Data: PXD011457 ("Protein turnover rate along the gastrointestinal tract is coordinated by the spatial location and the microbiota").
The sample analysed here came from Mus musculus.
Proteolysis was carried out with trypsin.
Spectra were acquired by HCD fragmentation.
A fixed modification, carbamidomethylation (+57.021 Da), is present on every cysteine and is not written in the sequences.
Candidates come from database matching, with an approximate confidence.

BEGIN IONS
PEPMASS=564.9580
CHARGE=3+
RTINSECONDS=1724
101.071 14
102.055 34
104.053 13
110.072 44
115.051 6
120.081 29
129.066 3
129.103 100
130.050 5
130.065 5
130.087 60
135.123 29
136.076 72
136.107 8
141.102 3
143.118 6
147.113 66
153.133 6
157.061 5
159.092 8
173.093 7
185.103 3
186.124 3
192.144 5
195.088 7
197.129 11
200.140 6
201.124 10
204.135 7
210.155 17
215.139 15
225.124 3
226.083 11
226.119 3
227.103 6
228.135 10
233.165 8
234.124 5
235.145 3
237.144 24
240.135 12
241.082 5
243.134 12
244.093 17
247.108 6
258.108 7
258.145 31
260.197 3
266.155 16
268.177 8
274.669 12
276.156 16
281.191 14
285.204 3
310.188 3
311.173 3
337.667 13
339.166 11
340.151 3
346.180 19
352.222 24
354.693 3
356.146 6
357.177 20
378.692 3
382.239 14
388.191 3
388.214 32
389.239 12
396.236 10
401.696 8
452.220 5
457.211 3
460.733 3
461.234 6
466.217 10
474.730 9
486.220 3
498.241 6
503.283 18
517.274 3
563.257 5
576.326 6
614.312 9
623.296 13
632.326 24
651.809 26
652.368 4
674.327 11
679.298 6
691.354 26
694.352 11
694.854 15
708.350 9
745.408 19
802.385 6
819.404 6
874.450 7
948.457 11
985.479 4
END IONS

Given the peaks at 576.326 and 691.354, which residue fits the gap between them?
The peaks are 115.028 apart, matching aspartate (D) with residue mass 115.027.

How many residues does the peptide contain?
13 residues in total.

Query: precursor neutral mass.
The m/z less the proton mass (1.00728), all multiplied by 3, is 1691.852 Da.

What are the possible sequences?
1. KRQYDQEIENLEK - 0.99

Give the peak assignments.
m/z 129.103: y1-H2O
m/z 136.076: Imm-Y
m/z 147.113: y1
m/z 130.087: y1-NH3
m/z 102.055: Imm-E
m/z 258.145: y2-H2O
m/z 691.354: b5
m/z 632.326: y5
m/z 357.177: IEN internal
m/z 745.408: y6
m/z 346.180: b5^2+
m/z 503.283: y4
m/z 276.156: y2
m/z 101.071: Imm-Q
m/z 337.667: b5-NH3^2+
m/z 389.239: y3
m/z 948.457: b7
m/z 674.327: b5-NH3
m/z 339.166: IEN-H2O internal
m/z 466.217: b7-NH3^2+
m/z 396.236: b3-NH3
m/z 614.312: y5-H2O
m/z 474.730: b7^2+
m/z 268.177: b2-NH3
m/z 401.696: b6-NH3^2+
m/z 874.450: y7
m/z 802.385: b6-NH3
m/z 576.326: b4
m/z 563.257: RQYD internal
m/z 985.479: y8-NH3
m/z 285.204: b2
m/z 486.220: DQEI internal

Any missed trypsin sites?
2, after K1 and R2.

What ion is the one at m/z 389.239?
m/z 389.239 is due to y3, that is, the last 3 residues (LEK), charge 1+.

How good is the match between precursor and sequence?
That is an error of +2.5 ppm, since the calculated m/z is 564.9566.

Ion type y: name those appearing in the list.
y1, y2, y3, y4, y5, y6 and y7.